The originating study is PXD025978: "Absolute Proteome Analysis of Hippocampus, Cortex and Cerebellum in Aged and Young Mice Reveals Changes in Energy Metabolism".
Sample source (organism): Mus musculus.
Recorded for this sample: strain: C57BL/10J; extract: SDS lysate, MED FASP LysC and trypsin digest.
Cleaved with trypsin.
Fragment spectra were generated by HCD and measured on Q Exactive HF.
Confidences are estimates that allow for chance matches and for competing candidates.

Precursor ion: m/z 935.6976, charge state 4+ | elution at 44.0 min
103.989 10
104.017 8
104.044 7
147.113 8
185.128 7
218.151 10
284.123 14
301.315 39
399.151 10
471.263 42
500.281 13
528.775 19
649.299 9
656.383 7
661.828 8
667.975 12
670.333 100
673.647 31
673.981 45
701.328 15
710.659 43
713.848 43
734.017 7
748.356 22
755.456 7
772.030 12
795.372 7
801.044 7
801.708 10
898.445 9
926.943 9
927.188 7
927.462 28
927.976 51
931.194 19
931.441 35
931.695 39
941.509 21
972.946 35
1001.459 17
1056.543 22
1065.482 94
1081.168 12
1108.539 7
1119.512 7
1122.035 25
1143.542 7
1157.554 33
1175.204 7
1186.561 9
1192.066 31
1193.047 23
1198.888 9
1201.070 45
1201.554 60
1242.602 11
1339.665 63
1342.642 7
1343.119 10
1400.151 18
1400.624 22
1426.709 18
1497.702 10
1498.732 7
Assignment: ALSFDNRGEEHRASSATDGQLASPGEN[+0.9840]GEVRPGQAK (90%)
Chemical formula: C153H243N51O59; Precursor mass error: +0.8 ppm; Share of listed intensity explained: 67%; Cleavages seen: 16 of 35; Protein: Protein kinase C epsilon type (Prkce, P16054); Species: Mus musculus; Stretches of unproven order: A1-L2, S3-E10, H11-D18, G25-E26, G28-E29, P32-Q34
What each peak is: y_1 at 147.113, y_2 at 218.151, y_5 at 500.281, y_6 at 656.383, y_7 at 755.456, y_9 at 941.509, y_9 2+ at 471.263, y_10 at 1056.543, y_10 2+ at 528.775, y_12 at 1242.602, y_13 at 1339.665, y_13 2+ at 670.333, y_14 at 1426.709, y_14 2+ at 713.848, y_15 at 1497.702, y_18 2+ at 898.445, b_2 at 185.128, b_10 at 1119.512, b_18 2+ at 972.946, b_19 2+ at 1001.459, b_19 3+ at 667.975, b_20 2+ at 1065.482, b_20 3+ at 710.659, b_21 2+ at 1122.035, b_21 3+ at 748.356, b_22 2+ at 1157.554, b_22 3+ at 772.030, b_23 2+ at 1201.070, b_23 3+ at 801.044, b_26 2+ at 1342.642, b_27 2+ at 1400.151, y_13-NH3 2+ at 661.828, b_23-H2O 2+ at 1192.066, precursor-H2O 4+ at 931.194, precursor-NH3 4+ at 931.441, int PGE at 284.123, int PGEN[+0.9840] at 399.151, precursor-NH3 4+ isotope at 931.695